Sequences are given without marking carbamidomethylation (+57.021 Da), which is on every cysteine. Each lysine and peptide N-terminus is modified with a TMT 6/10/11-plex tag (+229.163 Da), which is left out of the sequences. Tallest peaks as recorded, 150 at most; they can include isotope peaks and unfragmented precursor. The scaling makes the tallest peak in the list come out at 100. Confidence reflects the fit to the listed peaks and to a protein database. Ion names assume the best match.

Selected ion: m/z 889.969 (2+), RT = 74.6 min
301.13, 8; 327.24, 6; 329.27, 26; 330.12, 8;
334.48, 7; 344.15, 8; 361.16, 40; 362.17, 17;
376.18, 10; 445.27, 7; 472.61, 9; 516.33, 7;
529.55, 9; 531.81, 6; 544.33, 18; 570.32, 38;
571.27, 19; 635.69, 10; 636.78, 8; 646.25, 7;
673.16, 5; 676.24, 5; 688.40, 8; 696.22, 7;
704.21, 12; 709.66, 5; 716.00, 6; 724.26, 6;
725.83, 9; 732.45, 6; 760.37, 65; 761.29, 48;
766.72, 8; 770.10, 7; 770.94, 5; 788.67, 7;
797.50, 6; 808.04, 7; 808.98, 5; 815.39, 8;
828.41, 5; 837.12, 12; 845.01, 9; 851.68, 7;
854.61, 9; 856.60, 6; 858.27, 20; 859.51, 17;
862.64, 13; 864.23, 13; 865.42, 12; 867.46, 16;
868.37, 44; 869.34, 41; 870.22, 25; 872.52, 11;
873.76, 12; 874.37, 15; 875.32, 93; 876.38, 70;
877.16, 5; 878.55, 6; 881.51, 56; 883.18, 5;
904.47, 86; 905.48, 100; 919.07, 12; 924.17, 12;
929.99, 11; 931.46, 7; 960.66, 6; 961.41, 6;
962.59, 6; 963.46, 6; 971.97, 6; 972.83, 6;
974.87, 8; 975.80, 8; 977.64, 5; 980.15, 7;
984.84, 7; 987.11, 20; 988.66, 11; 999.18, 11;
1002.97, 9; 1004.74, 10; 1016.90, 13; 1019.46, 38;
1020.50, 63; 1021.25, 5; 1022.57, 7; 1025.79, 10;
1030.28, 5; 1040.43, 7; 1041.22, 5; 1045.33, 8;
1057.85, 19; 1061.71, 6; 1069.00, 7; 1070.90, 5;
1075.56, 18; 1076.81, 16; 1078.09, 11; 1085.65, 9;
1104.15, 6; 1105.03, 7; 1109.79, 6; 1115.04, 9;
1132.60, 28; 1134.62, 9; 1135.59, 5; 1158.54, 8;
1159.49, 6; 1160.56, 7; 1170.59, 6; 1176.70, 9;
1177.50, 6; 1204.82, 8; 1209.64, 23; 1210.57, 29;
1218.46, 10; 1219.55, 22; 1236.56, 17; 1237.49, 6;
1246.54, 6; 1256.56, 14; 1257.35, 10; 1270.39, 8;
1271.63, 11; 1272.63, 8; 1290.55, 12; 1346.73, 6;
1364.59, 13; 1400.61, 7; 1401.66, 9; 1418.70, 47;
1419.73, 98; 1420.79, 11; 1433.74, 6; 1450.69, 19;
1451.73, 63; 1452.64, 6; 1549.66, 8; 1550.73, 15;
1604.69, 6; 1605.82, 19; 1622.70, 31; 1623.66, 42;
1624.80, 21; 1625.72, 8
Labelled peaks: 301.13 -> a_1 | 329.27 -> b_1 | 344.15 -> y_2-NH3 | 361.16 -> y_2 | 516.33 -> a_3 | 544.33 -> b_3 | 704.21 -> y_5 | 725.83 -> y_12++ | 732.45 -> a_5 | 760.37 -> b_5 | 875.32 -> b_6 | 904.47 -> y_7 | 962.59 -> b_7 | 1019.46 -> y_8 | 1075.56 -> b_8 | 1134.62 -> y_9 | 1135.59 -> y_9 M+1 | 1158.54 -> b_9-H2O | 1176.70 -> b_9 | 1271.63 -> b_10-H2O | 1400.61 -> b_11-H2O | 1401.66 -> b_11-NH3 | 1418.70 -> b_11 | 1450.69 -> y_12 | 1604.69 -> b_12
Proposed peptide: VSQTDN[+0.9840]SITLEWR [near certain, 98%]
PTMs: deamidation on N6 | Calculated mass: 1777.9049 Da | Explained intensity: 24% | Cleavages seen: 10 of 12 | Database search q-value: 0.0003 | Species: Homo sapiens

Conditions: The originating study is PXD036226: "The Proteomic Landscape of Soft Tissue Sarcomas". The sample under study is from Homo sapiens. Experimental condition: material: formalin-fixed paraffin-embedded tumour tissue; clinical group: soft tissue sarcoma; mixed: 10 sarcoma patient samples plus pooled reference; fraction: high-pH fraction 04. The digesting enzyme was trypsin. The peptide ions were fragmented by CID; the mass spectrometer was Orbitrap Fusion Lumos. Fragment tolerance: 0.5 m/z.